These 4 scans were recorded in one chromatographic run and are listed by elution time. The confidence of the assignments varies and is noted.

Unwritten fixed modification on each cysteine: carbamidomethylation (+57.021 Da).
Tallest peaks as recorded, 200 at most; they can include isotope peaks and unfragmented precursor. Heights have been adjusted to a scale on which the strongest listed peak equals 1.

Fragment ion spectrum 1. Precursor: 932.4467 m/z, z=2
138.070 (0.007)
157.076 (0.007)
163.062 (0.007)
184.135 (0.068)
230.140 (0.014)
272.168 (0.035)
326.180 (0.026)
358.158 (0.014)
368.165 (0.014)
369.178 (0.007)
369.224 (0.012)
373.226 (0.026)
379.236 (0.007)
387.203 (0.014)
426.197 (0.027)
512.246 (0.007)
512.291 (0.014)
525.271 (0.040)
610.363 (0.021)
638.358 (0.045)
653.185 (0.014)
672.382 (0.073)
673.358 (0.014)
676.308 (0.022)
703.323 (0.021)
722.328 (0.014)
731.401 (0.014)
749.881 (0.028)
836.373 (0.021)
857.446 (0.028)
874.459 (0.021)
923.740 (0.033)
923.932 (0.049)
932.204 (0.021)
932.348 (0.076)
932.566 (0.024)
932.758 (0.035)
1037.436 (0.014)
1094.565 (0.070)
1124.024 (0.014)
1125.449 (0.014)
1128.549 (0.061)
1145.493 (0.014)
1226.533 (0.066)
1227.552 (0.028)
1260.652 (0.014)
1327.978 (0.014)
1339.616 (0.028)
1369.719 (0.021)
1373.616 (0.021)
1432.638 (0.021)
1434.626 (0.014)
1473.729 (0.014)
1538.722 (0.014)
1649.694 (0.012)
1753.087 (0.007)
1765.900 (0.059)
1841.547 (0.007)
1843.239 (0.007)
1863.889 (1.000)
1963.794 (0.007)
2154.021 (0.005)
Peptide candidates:
#1 VPEAQITNSAT[+79.9663]PTTTPR | weak, 45%
#2 VPEAQITNS[+79.9663]ATPTTTPR | very weak, 20%
#3 VPEAQITNSATPT[+79.9663]TTPR | very weak, 10%
#4 VPEAQIT[+79.9663]NSATPTTTPR | very weak, 5%
These differ only in where the modification sits.
Ions assigned for the leading candidate: 272.168 y2, 373.226 y3, 1226.533 y11, 1339.616 y12, 1538.722 y14, 525.271 b5, 638.358 b6, 1128.549 y11-H3PO4, 1369.719 y13-H3PO4, 1094.565 b11-H3PO4, 1373.616 b13-NH3, 923.932 p-NH3^2, 1863.889 p, 426.197 int. PEAQ

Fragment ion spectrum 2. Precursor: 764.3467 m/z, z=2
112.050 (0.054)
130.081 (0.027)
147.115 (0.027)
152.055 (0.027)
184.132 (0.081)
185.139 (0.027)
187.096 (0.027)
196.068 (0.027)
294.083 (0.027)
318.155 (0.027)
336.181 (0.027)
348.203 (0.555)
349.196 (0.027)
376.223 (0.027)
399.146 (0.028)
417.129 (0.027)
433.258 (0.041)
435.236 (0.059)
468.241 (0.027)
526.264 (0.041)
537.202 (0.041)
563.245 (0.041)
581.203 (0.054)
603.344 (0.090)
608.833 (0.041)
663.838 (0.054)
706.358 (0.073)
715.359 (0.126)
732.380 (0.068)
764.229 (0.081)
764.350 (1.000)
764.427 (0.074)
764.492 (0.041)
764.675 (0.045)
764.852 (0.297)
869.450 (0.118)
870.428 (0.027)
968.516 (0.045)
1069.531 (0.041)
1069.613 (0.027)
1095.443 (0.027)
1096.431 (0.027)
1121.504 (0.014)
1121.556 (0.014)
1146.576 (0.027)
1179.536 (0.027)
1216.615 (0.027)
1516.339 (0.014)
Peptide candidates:
#1 GSS[+79.9663]FTVHEGIGGTAK | weak, 55%
#2 GS[+79.9663]SFTVHEGIGGTAK | very weak, 35%
#3 GSSFT[+79.9663]VHEGIGGTAK | very weak, 10%
These differ only in where the modification sits.
Ions assigned for the leading candidate: 147.115 y1, 376.223 y4, 603.344 y7, 732.380 y8, 869.450 y9, 968.516 y10, 1216.615 y12, 1095.443 b10, 715.359 p-H3PO4^2

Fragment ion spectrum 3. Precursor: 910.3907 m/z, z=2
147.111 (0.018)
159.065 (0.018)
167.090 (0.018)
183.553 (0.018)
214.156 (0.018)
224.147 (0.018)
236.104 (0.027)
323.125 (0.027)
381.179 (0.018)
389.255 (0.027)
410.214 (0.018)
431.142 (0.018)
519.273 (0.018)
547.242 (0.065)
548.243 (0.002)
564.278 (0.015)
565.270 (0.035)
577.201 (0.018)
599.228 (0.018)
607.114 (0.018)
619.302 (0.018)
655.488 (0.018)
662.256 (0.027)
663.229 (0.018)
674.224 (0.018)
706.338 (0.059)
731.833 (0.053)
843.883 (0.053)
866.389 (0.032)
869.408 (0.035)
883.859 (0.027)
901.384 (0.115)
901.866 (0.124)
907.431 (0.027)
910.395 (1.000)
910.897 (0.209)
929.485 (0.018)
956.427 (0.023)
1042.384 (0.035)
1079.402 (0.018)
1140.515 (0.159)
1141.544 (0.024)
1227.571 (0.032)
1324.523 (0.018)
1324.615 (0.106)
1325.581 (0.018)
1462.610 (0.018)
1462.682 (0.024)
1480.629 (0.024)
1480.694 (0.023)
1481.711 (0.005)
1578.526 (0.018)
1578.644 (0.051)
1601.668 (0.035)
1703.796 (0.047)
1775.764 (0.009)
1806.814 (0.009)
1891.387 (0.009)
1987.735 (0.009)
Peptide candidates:
#1 QISS[+79.9663]PSPSSYSDDTLR | moderate, 80%
#2 QIS[+79.9663]SPSPSSYSDDTLR | very weak, 15%
These differ only in where the modification sits.
Source protein: DGCR14-like protein (F17A17.13, Q9S7V6)
Ions assigned for the leading candidate: 389.255 y3, 619.302 y5, 706.338 y6, 869.408 y7, 956.427 y8, 1140.515 y10, 1227.571 y11, 1324.615 y12, 1578.644 y14, 1480.629 y14-H3PO4, 662.256 b6-H2O, 663.229 b6-NH3, 214.156 a2, 901.384 p-H2O^2, 901.866 p-NH3^2, 910.395 p^2, 910.897 p^2 13C

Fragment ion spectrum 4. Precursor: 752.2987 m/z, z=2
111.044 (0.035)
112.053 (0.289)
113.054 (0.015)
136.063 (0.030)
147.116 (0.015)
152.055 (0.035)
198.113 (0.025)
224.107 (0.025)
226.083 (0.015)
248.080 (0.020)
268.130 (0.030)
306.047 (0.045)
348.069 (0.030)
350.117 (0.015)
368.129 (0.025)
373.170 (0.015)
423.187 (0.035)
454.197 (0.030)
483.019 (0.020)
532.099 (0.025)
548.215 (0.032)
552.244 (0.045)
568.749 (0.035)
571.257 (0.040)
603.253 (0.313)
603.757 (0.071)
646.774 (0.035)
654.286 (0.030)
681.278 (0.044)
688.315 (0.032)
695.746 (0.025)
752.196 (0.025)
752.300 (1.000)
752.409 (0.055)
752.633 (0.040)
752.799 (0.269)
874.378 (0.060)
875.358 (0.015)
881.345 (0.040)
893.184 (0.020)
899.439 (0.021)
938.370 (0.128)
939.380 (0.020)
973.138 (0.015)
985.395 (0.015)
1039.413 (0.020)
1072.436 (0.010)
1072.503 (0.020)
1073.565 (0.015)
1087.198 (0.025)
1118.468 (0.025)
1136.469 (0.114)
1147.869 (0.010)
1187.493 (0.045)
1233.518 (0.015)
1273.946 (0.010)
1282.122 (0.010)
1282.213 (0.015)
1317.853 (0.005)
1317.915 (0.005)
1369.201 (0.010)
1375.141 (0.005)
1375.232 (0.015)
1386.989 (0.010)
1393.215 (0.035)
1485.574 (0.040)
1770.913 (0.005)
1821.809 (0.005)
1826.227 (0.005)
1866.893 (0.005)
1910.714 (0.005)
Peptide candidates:
#1 LSS[+79.9663]PTGEAEEM[+15.9949]EK | strong, 95%
Molecular formula: C57H95N14O29PS; Backbone bonds with an ion: 8 of 12
Ions assigned: 423.187 y3, 552.244 y4, 681.278 y5, 881.345 y7, 938.370 y8, 1039.413 y9, 1136.469 y10, 568.749 y10^2, 695.746 y12^2, 368.129 b3, 874.378 y8-CH4SO, 1118.468 y10-H2O, 603.253 y11-H3PO4^2, 646.774 y12-H3PO4^2, 350.117 b3-H2O, 548.215 b5-H2O, 603.757 y11-H3PO4^2 13C, 939.380 y8 13C

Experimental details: The sample was taken from Arabidopsis thaliana. The protease here was trypsin. The measurements were made on TripleTOF 5600.